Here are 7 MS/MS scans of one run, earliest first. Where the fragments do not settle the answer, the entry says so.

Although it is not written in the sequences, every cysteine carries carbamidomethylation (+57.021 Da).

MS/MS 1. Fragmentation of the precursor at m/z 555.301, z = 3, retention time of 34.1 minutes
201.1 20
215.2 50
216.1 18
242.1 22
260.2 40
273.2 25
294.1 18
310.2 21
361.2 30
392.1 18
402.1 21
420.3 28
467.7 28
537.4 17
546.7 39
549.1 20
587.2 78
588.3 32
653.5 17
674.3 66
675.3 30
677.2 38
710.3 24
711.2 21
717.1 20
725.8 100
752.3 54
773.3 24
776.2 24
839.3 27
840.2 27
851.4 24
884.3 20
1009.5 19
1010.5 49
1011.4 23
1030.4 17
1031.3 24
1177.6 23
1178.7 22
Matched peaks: b2 at 215.2, y2-H2O at 242.1, y2 at 260.2, y5^2 at 294.1, y3 at 361.2, y5 at 587.2, y5 iso1 at 588.3, y11^2 at 653.5, y6 at 674.3, y6 iso1 at 675.3, y13^2 at 725.8, y9 at 1030.4, y10 at 1177.6
Candidate sequences:
1) TLSGKFEQVSPETLK [0.99]

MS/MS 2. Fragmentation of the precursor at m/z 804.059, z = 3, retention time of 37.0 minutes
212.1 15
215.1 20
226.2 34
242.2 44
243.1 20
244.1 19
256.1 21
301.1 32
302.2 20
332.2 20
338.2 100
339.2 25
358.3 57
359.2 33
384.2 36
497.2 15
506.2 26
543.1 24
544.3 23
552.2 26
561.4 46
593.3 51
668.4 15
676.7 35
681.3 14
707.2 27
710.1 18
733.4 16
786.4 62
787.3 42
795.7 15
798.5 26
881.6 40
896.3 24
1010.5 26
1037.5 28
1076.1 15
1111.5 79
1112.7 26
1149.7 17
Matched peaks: y2 at 338.2, y9^2 at 561.4, y11^2 at 676.7, y5 at 710.1, y7 at 896.3, b18^2 at 1037.5
Candidate sequences:
1) ISLSMRELEETPKADQEDYR [0.90]

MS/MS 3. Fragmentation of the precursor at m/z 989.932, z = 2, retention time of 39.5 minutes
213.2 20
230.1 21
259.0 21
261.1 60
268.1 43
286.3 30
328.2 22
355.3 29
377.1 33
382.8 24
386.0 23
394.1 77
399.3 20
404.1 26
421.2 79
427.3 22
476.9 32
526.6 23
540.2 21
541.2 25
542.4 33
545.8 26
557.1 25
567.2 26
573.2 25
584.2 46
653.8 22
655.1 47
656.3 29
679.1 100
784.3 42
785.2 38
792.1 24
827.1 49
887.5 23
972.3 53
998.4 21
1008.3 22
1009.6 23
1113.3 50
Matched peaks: y2 at 261.1, y3-NH3 at 404.1, y3 at 421.2, b4 at 476.9, y9^2 at 557.1, y4-NH3 at 567.2, b5-H2O at 573.2, y4 at 584.2, y5 at 655.1, y6 at 784.3
Candidate sequences:
1) TLM[Oxidation]DNYLDNVEAYCNK [0.90]

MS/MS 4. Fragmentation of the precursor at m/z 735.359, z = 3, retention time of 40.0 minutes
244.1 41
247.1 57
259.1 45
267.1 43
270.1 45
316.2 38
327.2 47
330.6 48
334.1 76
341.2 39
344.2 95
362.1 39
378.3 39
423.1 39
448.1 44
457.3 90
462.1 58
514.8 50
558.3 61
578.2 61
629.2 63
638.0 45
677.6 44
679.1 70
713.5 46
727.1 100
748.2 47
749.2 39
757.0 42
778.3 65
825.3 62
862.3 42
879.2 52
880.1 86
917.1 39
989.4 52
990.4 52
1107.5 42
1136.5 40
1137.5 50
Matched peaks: y4 at 578.2, y6 at 778.3, y7 at 879.2, y16^2 at 880.1
Candidate sequences:
1) GISTSDTHVSIGGLTSLNECR [0.90]

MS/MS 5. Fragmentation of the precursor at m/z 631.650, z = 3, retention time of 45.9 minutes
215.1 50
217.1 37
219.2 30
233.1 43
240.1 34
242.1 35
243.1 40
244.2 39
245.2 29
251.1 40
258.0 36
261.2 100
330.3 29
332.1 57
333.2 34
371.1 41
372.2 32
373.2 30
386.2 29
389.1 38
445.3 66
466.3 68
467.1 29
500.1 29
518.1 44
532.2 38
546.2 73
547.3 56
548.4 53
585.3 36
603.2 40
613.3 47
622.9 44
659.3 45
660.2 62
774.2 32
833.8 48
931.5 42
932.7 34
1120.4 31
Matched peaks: b2 at 258.0, b3 at 386.2
Candidate sequences:
1) QEQSLSGAMAMLVPFGAR [0.45]

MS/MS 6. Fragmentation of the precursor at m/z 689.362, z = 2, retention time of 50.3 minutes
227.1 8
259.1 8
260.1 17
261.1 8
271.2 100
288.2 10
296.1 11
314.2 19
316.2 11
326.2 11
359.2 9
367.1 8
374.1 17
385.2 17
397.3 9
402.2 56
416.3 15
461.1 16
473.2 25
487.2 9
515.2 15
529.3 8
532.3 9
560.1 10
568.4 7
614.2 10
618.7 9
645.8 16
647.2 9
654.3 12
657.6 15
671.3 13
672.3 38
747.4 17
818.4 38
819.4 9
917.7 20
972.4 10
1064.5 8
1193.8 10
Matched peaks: y2 at 260.1, b3-H2O at 296.1, b3 at 314.2, y3 at 359.2, y7^2 at 374.1, y4 at 416.3, b4 at 461.1, y5 at 529.3, b5 at 560.1, y12^2 at 645.8, y7 at 747.4, y8 at 818.4, y8 iso1 at 819.4, y10 at 1064.5
Candidate sequences:
1) SPEM[Oxidation]VASMLGVLK [0.99]

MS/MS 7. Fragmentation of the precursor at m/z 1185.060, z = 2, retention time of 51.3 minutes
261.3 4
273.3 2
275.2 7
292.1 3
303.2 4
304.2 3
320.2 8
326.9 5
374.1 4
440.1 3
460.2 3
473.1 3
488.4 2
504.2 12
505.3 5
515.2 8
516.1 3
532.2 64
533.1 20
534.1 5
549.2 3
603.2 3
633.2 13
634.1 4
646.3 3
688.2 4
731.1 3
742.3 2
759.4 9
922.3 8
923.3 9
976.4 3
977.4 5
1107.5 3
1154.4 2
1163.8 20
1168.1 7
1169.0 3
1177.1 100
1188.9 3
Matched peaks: a2 at 292.1, b2-NH3 at 303.2, b2 at 320.2, y3-NH3 at 374.1, y4 at 504.2, y4 iso1 at 505.3, b4-NH3 at 515.2, b4-NH3 iso1 at 516.1, b4 at 532.2, b4 iso1 at 533.1, y5 at 633.2, y5 iso1 at 634.1, b5 at 646.3, b6-NH3 at 742.3, b6 at 759.4, b7 at 922.3, y8 at 976.4
Candidate sequences:
1) RYPDNIYPNMETLEELTDR [0.99]

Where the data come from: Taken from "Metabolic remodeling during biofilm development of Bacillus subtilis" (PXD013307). The specimen is from Bacillus subtilis subsp. subtilis NCIB 3610 = ATCC 6051 = DSM 10. Sample details: strain: NCIB 3610; material: pellicle biofilm cells; time: 32 h. The protease used was trypsin. Fragmentation by HCD. MS2 resolution: low (0.5 m/z tolerance).